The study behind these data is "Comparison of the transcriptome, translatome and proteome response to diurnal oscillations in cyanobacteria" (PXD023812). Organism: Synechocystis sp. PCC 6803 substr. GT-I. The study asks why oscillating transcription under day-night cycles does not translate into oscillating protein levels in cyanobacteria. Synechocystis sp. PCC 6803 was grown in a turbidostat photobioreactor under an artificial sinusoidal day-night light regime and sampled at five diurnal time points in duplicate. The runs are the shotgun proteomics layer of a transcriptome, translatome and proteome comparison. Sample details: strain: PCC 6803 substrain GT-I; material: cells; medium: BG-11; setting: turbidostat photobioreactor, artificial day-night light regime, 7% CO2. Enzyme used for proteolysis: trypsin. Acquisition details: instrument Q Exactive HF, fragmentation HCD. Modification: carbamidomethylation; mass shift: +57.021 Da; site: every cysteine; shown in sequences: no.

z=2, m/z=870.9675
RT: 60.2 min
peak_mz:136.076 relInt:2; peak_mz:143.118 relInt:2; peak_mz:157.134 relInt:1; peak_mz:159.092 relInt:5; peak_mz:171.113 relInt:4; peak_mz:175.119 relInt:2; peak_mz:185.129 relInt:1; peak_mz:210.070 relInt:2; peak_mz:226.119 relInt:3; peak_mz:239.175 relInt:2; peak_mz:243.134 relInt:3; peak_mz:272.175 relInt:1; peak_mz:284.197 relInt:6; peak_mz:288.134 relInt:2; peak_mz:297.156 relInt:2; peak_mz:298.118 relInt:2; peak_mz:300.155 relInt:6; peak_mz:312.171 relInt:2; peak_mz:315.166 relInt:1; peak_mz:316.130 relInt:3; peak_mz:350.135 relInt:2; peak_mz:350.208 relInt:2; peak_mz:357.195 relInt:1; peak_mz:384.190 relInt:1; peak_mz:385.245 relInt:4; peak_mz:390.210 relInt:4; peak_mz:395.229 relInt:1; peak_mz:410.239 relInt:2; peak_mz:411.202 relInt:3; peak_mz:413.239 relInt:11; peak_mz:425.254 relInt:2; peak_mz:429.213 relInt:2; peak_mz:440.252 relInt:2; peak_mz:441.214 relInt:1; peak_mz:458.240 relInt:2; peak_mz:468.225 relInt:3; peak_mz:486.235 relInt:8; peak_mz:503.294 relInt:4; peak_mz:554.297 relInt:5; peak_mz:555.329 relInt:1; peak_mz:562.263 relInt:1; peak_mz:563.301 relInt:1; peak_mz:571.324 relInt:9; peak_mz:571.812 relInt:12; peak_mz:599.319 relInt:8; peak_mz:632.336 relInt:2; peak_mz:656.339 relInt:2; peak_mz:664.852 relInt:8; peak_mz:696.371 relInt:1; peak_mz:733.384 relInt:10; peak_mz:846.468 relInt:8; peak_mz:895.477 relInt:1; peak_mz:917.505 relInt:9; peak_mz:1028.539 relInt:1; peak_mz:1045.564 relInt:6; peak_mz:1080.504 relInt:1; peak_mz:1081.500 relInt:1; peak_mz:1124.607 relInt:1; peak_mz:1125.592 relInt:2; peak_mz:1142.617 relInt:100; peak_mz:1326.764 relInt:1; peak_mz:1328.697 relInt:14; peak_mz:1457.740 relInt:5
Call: LGIEWPQAITELSQR
Chance of being right: 99%
Error: -0.1 ppm; Intensity explained: 88%; Bond coverage: 12 of 14; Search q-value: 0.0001; Source protein: dTDP-6-deoxy-L-mannose-dehydrogenase (rfbC, P72887); Residues: 159-173; Taxon: Synechocystis sp.; Observed mass: 1739.920 Da; Order taken from the database: L1-G2, S13-Q14
Fragment ions: 1142.617 is y10, 1328.697 is y11, 571.812 is y10++, 413.239 is b4, 733.384 is y6, 917.505 is y8, 571.324 is a5, 846.468 is y7, 486.235 is int GIEW, 664.852 is y11++, 599.319 is b5, 1045.564 is y9, 300.155 is int GIE, 284.197 is b3, 159.092 is imm. W, 1457.740 is y12, 171.113 is b2, 390.210 is y3, 503.294 is y4, 385.245 is a4, 316.130 is int EW, 243.134 is int IE, 226.119 is int PQ, 411.202 is int IEW-H2O, 1125.592 is y10-NH3, 632.336 is y5, 175.119 is y1, 429.213 is int IEW, 297.156 is int PQA, 410.239 is int PQAI, 143.118 is a2, 298.118 is int EW-H2O, 656.339 is y11-NH3++, 288.134 is int EW-CO, 185.129 is int AI, 1124.607 is y10-H2O, 395.229 is b4-H2O, 157.134 is int AI-CO, 1028.539 is y9-NH3, 696.371 is b6, 563.301 is y10-NH3++